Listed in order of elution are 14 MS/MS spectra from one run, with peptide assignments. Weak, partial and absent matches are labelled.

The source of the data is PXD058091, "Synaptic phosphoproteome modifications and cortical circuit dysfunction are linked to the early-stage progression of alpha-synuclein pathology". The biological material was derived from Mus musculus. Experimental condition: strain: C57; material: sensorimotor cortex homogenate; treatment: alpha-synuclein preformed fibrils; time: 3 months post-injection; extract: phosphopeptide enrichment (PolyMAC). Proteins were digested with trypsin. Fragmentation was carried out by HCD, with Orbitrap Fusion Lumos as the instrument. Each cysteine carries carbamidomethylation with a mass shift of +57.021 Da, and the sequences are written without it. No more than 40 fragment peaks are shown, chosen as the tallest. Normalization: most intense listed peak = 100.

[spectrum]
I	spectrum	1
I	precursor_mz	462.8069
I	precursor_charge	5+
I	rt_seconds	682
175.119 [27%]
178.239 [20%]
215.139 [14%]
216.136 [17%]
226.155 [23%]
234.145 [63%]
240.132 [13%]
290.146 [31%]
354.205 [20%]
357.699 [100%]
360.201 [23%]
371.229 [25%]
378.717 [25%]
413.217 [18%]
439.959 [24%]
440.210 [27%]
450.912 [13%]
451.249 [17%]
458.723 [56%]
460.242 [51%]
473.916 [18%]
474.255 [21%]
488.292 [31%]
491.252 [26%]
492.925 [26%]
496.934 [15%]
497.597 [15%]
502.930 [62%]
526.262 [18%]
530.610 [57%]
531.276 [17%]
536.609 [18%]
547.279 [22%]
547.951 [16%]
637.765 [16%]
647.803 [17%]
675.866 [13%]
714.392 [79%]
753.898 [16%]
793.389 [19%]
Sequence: none found

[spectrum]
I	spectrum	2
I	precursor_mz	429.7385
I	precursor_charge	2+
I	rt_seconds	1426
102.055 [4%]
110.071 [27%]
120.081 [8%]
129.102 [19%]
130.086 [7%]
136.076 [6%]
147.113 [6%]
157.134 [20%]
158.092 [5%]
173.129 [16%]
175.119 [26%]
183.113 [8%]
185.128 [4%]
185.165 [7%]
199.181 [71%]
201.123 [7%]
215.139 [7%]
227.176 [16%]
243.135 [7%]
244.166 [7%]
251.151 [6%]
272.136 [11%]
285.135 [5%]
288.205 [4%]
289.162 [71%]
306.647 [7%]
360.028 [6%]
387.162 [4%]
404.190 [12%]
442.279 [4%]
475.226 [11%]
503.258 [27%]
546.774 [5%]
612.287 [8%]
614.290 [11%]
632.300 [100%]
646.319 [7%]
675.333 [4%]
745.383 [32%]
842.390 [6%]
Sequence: LLEVDNR - good, 95%
Molecular formula: C36H63N11O13
Error: +2.1 ppm
Backbone bonds with an ion: 6 of 6
Peak assignments: 632.300 y(5), 289.162 y(2), 199.181 a(2), 745.383 y(6), 503.258 y(4), 175.119 y(1), 227.176 b(2), 404.190 y(3), 272.136 y(2)-NH3, 614.290 y(5)-H2O, 243.135 internal LE, 215.139 internal LE-CO, 158.092 y(1)-NH3, 102.055 immonium E, 387.162 y(3)-NH3

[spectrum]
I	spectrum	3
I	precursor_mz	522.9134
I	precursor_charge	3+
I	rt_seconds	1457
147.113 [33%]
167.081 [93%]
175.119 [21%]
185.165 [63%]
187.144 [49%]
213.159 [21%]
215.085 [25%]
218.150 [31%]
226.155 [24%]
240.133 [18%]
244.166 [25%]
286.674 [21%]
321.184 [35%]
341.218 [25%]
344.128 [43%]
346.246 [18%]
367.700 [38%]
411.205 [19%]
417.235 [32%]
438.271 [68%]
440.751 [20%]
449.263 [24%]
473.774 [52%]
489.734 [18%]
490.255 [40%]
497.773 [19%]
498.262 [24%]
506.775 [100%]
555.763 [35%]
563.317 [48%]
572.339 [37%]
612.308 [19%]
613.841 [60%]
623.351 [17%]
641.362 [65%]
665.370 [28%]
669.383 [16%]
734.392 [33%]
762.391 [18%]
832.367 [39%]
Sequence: no reliable match

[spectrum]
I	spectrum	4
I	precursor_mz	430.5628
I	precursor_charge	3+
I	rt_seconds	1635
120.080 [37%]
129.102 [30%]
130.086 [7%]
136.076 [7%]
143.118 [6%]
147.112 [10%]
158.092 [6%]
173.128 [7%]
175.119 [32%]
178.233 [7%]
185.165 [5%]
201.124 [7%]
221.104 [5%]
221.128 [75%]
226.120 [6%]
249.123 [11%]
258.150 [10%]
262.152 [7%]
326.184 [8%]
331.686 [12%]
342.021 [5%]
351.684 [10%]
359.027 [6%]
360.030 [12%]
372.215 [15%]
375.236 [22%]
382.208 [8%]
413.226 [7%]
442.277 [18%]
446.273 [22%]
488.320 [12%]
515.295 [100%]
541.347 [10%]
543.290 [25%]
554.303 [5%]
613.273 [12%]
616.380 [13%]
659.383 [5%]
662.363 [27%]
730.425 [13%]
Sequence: no reliable match

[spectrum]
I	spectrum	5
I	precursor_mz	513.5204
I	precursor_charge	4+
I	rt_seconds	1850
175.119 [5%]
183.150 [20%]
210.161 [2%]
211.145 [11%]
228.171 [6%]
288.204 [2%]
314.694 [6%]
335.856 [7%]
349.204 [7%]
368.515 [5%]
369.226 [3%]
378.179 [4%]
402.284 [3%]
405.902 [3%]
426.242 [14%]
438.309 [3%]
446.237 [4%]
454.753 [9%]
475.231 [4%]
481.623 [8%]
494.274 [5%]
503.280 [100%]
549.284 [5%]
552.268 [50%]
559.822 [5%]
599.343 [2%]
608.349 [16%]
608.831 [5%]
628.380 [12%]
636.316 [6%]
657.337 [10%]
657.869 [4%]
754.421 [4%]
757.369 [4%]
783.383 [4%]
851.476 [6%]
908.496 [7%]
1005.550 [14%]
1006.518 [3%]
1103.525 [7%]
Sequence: no confident match

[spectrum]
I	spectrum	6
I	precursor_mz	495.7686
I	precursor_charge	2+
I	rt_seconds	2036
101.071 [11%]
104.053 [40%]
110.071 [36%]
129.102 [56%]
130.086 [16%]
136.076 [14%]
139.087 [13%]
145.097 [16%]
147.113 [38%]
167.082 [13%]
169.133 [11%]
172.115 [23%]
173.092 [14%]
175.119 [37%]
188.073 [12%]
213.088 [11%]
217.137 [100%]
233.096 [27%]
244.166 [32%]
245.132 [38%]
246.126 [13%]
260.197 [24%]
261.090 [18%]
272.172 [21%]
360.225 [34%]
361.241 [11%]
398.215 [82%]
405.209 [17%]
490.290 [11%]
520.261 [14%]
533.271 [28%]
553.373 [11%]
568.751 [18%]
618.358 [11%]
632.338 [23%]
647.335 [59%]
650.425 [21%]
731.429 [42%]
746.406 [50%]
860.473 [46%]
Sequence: MLVSGAGDIK - fair, 80%
Peak assignments: 217.137 a(2), 647.335 y(7), 129.102 y(1)-H2O, 746.406 y(8), 104.053 immonium M, 245.132 b(2), 147.113 y(1), 260.197 y(2), 130.086 y(1)-NH3

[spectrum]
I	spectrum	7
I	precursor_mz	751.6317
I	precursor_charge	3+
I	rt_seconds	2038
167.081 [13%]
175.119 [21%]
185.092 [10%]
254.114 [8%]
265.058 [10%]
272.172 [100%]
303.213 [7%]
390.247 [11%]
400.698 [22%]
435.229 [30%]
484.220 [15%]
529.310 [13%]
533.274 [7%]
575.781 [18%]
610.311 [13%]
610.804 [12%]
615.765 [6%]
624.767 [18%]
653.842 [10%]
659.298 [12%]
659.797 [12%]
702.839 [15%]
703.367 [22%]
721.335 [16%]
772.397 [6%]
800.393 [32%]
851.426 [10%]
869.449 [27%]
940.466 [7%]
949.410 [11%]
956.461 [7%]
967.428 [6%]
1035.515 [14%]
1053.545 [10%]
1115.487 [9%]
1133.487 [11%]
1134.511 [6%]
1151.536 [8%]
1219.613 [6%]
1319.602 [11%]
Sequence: none found

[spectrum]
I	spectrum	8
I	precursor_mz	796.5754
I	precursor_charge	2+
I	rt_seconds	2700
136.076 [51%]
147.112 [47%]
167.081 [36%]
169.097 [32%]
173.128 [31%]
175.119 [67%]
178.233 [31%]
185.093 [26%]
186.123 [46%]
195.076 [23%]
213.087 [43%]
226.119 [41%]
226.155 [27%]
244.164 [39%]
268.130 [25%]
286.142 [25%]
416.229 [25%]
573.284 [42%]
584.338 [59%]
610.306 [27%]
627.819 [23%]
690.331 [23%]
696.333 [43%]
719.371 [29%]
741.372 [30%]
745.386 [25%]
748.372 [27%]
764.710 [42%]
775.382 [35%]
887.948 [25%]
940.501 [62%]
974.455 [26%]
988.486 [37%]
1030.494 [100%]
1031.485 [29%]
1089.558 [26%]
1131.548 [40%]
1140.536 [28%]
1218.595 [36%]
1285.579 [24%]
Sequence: no confident match

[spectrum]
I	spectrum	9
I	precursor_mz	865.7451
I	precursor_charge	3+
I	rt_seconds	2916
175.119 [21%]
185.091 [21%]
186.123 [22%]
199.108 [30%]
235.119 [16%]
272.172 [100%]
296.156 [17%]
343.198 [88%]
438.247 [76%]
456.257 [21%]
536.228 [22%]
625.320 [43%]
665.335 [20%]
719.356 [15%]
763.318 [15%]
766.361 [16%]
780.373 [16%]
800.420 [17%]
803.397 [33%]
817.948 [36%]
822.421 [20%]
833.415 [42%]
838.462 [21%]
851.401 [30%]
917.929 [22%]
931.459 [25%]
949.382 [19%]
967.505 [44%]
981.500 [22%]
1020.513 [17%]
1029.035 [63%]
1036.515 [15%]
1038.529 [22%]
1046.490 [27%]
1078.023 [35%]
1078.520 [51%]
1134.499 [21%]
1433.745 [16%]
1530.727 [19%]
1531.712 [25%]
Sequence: none found

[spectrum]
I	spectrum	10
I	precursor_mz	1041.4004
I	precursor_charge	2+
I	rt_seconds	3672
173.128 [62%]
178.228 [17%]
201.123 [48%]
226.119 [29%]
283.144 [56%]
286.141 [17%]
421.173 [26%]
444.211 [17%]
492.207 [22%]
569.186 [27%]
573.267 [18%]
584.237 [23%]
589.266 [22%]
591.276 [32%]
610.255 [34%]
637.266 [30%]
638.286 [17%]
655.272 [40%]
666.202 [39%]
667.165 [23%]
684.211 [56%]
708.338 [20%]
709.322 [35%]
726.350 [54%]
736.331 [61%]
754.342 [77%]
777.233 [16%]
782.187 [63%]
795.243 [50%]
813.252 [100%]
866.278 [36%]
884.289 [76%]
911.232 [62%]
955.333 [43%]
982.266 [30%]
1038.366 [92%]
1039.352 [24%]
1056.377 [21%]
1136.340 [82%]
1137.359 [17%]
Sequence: YFGTDAVPDGS[Phospho]DDDEAATVG - speculative, 35% / YFGTDAVPDGSDDDEAAT[Phospho]VG - speculative, 20%
Peak assignments (first sequence): 754.342 b(7), 736.331 b(7)-H2O, 283.144 a(2), 726.350 a(7), 655.272 b(6), 637.266 b(6)-H2O, 584.237 b(5)

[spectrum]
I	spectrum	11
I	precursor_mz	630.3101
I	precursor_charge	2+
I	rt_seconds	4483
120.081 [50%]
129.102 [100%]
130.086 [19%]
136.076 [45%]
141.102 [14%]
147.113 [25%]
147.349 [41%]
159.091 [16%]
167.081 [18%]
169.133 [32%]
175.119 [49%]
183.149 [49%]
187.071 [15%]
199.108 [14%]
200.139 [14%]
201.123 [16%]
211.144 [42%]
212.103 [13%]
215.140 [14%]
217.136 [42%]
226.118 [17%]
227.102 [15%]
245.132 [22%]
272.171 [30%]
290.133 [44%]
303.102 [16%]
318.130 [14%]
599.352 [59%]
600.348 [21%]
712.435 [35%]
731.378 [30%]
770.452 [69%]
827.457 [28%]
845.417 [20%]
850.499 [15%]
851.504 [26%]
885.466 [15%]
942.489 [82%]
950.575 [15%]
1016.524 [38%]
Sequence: MWDDLPEVVR - good, 90%
Molecular formula: C56H86N14O17S
Error: +3.2 ppm
Backbone bonds with an ion: 5 of 9
Taxon: Mus musculus
Peak assignments: 942.489 y(8), 599.352 y(5), 175.119 y(1), 290.133 a(2), 712.435 y(6), 827.457 y(7), 159.091 immonium W, 318.130 b(2)

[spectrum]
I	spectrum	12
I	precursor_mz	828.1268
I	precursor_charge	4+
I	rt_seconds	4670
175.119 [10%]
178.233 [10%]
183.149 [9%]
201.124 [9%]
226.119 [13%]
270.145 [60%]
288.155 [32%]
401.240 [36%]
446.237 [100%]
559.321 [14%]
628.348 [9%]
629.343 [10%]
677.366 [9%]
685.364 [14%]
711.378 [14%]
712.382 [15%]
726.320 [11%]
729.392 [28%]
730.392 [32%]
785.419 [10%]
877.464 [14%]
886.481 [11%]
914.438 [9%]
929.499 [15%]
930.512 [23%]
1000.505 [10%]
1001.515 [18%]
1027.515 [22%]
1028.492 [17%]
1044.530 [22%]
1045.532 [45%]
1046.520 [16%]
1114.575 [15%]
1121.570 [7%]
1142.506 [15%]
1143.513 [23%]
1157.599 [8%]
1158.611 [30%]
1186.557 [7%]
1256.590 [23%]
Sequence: no peptide assigned

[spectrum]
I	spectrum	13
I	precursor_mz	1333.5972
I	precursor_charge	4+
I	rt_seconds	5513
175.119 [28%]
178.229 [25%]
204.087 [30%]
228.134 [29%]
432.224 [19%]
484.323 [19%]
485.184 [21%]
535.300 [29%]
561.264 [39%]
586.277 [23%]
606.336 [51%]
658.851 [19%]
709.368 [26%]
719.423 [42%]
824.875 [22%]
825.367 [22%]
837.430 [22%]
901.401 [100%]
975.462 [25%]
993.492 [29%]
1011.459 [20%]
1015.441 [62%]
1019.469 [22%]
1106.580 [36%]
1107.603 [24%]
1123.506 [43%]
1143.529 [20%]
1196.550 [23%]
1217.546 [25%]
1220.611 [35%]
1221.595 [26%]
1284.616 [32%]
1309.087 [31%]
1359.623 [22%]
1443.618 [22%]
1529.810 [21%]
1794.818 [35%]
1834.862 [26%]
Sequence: no confident match

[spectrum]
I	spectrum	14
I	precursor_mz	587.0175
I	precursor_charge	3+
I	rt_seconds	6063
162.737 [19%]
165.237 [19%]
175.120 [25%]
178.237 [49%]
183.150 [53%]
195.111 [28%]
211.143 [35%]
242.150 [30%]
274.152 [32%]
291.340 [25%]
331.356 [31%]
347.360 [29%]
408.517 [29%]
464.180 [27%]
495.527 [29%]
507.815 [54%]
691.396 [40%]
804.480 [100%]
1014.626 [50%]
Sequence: GALQYLVPILTQTLTK - good, 90%
Molecular formula: C82H139N19O23
Error: +0.9 ppm
Backbone bonds with an ion: 4 of 15
Taxon: Mus musculus
Peak assignments: 804.480 y(7), 507.815 y(9)++, 1014.626 y(9), 691.396 y(6), 242.150 b(3)